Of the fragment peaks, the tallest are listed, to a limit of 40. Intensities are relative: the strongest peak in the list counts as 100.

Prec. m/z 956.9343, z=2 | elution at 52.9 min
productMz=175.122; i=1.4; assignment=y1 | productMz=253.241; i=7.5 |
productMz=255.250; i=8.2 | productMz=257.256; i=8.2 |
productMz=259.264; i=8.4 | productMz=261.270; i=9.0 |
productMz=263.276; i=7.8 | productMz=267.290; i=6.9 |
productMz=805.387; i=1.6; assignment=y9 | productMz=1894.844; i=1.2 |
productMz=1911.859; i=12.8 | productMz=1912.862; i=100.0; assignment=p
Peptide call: (+304.21)-EGDC(+57.02)GLGDSGSPGTSGR - 0.60; alternatively anything else - 0.40

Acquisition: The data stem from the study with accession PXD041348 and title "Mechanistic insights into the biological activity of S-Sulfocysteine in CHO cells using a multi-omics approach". Source species: Cricetulus griseus. The sample: run type: fraction series; strain: CHO-K1 GS; material: cells; extract: tryptic peptides, high pH reversed-phase fraction; fraction: fraction 1. Digested with trypsin. Acquisition was done on timsTOF Pro.